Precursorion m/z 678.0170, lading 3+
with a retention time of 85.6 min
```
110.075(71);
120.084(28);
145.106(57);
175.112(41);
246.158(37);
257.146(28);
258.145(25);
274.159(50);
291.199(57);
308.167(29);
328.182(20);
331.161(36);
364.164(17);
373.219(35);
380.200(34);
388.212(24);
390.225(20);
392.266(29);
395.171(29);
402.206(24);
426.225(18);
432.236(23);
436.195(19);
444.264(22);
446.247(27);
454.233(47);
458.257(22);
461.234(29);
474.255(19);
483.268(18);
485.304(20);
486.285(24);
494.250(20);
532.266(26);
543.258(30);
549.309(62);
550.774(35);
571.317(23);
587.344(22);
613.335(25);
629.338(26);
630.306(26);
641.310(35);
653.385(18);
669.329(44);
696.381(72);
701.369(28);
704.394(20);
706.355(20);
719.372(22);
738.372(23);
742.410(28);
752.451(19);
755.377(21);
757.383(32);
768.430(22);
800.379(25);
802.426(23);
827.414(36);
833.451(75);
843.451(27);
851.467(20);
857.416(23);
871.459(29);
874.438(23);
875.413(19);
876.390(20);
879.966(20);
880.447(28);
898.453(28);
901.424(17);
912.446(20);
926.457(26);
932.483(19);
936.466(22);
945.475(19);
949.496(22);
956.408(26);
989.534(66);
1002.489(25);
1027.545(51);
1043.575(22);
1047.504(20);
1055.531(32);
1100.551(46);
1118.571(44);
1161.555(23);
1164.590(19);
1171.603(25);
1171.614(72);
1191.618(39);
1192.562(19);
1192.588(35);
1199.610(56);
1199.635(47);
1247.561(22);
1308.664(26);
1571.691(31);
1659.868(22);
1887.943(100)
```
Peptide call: [iTRAQ4plex]-EVANAREEGVHFLFNR (99%)
Modified residues: an iTRAQ 4-plex tag on the N-terminus
Chemical formula: C87[13C]3H138N27[15N]O26
Precursor error: -5.7 ppm
Matched intensity: 23%
Backbone bonds with an ion: 10 of 15
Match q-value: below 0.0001
Measured neutral mass: 2031.029 Da
Order taken from the database: N4-A5, R6-E7, L13-R16
Labelled peaks: 120.08 is imm(F), 246.16 is a1, 373.22 is b2, 444.26 is b3, 549.31 is y4, 550.77 is b9^2, 629.34 is b5, 696.38 is y5, 833.45 is y6, 871.46 is y15-17^2, 879.97 is y15^2, 989.53 is y8, 1100.55 is b9, 1118.57 is y9, 1171.61 is a10, 1199.61 is b10

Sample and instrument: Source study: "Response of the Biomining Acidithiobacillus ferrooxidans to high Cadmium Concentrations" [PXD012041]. Source species: Acidithiobacillus ferrooxidans ATCC 53993. Sample conditions: strain: ATCC 53993; material: cells; itraq mix: control (114), adapted to 100 mM CdSO4 (115), 60 min shock in 75 mM CdSO4 (116). Peptides were produced with trypsin as the protease. Source instrument: TripleTOF 5600.